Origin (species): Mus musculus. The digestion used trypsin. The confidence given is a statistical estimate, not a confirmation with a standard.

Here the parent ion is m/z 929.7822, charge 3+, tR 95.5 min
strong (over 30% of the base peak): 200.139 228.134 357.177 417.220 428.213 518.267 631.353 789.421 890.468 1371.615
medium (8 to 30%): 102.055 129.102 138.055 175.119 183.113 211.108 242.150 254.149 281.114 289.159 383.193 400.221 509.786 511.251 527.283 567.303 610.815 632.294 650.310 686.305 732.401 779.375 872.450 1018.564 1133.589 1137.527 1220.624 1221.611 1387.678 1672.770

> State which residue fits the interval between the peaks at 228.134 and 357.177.
The gap comes to 129.043. The residue that fits is glutamate (E), residue mass 129.043.

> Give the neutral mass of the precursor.
Computed: 2786.325 Da. Method: (m/z − 1.00728) × 3.

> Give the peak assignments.
175.119	y1
289.159	y2
417.220	y3
518.267	y4
631.353	y5
732.401	y6
789.421	y7
890.468	y8
1018.564	y9
509.786	y9++
1133.589	y10
567.303	y10++
1220.624	y11
610.815	y11++
1371.615	y12
686.305	y12++
1672.770	y15
228.134	b2
357.177	b3
428.213	b4
527.283	b5
872.450	y8-H2O
211.108	b2-NH3
200.139	a2
400.221	a4
102.055	E immonium

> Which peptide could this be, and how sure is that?
NLEAVETLGSTSTIC[Trioxidation]SDKTGTLTQNR, 0.90

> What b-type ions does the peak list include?
b2, b3, b4 and b5.

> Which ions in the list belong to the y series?
y1, y2, y3, y4, y5, y6, y7, y8, y9, y10, y11, y12 and y15.